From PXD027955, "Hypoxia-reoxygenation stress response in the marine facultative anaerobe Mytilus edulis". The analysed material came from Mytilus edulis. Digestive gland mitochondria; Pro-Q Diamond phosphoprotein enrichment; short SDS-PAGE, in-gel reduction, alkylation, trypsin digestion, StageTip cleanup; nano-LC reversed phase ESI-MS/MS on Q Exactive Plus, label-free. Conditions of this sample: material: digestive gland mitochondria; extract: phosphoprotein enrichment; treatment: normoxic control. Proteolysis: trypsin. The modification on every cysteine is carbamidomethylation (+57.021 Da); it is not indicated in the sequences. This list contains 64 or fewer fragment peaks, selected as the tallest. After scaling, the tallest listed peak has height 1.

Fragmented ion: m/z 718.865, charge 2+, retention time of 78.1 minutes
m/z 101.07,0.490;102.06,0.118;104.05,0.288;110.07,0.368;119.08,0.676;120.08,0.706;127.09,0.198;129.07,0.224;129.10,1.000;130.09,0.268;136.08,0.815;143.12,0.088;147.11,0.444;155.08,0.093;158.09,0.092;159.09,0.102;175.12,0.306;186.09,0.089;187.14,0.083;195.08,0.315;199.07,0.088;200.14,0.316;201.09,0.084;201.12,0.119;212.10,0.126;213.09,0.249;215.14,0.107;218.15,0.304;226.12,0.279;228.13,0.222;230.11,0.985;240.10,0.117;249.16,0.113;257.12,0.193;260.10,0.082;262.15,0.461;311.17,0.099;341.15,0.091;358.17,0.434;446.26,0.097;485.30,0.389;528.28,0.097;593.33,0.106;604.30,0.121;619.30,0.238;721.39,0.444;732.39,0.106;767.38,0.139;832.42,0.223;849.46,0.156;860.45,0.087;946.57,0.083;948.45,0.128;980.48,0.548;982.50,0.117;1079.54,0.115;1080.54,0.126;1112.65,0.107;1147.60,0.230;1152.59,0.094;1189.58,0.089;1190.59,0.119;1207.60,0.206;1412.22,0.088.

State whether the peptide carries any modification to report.
Negative.

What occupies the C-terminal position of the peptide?
The residue is lysine (K).

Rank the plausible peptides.
TQQVMQGAFDIAK - high, 99%

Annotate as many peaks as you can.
[(101.07, "imm. Q"), (104.05, "imm. M"), (120.08, "imm. F"), (129.07, "int(GA)"), (129.10, "y1-H2O"), (130.09, "y1-NH3"), (147.11, "y1"), (158.09, "int(QG-CO)"), (186.09, "int(QG)"), (200.14, "y2-H2O"), (201.12, "y2-NH3"), (212.10, "b2-H2O"), (213.09, "b2-NH3"), (218.15, "y2"), (228.13, "int(QV)"), (230.11, "b2"), (257.12, "int(QQ)"), (260.10, "int(MQ)"), (341.15, "b3-NH3"), (358.17, "b3"), (446.26, "y4"), (593.33, "y5"), (604.30, "y11++"), (721.39, "y7"), (832.42, "y8-NH3"), (849.46, "y8"), (980.48, "y9"), (1079.54, "y10"), (1080.54, "y10 M+1"), (1189.58, "y11-H2O"), (1190.59, "y11-NH3"), (1207.60, "y11")]

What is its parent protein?
GIT2 (MEDL_49878, A0A8S3TUU6), residues 579 to 591.

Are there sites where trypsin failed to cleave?
No site was missed.

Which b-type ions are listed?
b2 and b3.